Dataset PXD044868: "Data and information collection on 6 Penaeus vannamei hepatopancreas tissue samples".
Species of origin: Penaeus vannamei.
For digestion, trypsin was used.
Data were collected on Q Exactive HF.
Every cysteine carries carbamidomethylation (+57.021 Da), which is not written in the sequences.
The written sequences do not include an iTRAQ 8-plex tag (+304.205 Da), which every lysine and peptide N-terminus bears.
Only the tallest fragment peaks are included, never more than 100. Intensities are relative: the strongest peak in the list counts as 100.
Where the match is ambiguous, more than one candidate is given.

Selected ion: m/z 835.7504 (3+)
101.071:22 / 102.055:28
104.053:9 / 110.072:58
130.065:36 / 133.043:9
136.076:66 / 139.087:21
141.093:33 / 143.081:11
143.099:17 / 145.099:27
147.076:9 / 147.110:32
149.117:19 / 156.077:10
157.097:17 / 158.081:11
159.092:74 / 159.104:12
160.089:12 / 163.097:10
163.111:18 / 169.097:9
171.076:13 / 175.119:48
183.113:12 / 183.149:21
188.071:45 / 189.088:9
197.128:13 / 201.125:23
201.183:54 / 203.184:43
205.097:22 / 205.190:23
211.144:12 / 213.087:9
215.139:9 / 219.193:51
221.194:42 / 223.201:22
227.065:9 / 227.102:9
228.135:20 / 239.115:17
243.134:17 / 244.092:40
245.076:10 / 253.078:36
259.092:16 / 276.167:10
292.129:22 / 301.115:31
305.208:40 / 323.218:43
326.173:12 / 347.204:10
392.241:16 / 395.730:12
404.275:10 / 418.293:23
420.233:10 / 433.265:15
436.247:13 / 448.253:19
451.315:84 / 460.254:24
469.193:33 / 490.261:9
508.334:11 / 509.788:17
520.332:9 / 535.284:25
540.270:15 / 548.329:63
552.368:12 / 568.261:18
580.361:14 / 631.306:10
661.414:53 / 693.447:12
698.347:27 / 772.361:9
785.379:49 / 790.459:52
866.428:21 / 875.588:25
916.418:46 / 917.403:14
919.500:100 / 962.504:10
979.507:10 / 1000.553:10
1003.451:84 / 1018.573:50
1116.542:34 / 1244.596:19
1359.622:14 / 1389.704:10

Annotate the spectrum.
immonium Q = 101.071 | immonium E = 102.055 | immonium M = 104.053 | immonium Y = 136.076 | y1+ = 175.119 | DGA internal = 244.092 | y2+ = 276.167 | QDG internal = 301.115 | y3+ = 347.204 | b1+ = 392.241 | y4+ = 448.253 | y5+ = 535.284 | b3+ = 548.329 | b4+ = 661.414 | y6+ = 698.347 | y7+ = 785.379 | b5+ = 790.459 | y8+ = 916.418 | b6+ = 919.500 | b7-H2O+ = 1000.553 | y9+ = 1003.451 | b7+ = 1018.573 | y10+ = 1116.542 | y12+ = 1244.596 | y13+ = 1359.622 | b11+ = 1389.704

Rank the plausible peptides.
SGVLEEVQDGALSMSYSTATR
ID confidence: 99%
Other contenders: none close

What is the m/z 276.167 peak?
What appears at m/z 276.167 is y2+, namely the last 2 residues (TR), charge 1+.

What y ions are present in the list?
y1, y2, y3, y4, y5, y6, y7, y8, y9, y10, y12 and y13.